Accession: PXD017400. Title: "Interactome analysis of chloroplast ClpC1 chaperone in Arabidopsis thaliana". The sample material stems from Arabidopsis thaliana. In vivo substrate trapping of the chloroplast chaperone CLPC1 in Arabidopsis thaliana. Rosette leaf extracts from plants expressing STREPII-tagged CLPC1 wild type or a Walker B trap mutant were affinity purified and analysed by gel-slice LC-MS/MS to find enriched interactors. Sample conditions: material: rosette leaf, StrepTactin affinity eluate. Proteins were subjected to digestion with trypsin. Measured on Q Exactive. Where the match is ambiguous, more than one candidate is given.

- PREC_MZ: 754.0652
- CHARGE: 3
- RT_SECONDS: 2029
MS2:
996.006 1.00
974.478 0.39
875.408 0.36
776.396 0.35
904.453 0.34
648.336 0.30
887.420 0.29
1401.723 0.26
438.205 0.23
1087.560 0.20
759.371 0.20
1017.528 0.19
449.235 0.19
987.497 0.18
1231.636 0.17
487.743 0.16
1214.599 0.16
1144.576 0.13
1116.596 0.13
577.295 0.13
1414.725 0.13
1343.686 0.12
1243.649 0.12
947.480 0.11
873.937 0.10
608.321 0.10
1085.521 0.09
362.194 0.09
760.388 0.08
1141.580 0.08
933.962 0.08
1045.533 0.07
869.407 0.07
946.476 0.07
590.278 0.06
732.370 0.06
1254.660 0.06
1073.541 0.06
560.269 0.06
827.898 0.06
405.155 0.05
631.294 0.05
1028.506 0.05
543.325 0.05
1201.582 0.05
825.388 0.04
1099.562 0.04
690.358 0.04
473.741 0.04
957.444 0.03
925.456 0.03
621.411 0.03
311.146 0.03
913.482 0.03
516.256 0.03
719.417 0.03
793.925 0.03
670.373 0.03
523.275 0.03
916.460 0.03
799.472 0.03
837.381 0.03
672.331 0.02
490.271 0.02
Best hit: GIVPFC[Carbamidomethyl]K[Carbamidomethyl]GLDVIQQAQSGTGK
Match confidence: strong
Modifications: carbamidomethylation on C6 and carbamidomethylation on K7 | Molecular formula: C98H162N28O31S | Calculated monoisotopic mass: 2259.1682 Da | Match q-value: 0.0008 | Precursor neutral mass: 2259.174 Da | Stretches of unproven order: G1-I2, S17-K21
Peaks accounted for:
mz,ion
449.24,y5+
516.26,int. C[Carbamidomethyl]K[Carbamidomethyl]GL
560.27,y6-NH3+
577.30,y6+
590.28,int. PFC[Carbamidomethyl]K[Carbamidomethyl]
631.29,y7-NH3+
648.34,y7+
759.37,y8-NH3+
776.40,y8+
793.93,y15++
873.94,y16++
887.42,y9-NH3+
904.45,y9+
916.46,b8+
947.48,y17++
987.50,y18-NH3++
996.01,y18++
1017.53,y10+
1045.53,y19++
1099.56,y11-NH3+
1116.60,y11+
1144.58,b10+
1214.60,y12-NH3+
1231.64,y12+
1243.65,b11+
1401.72,y14+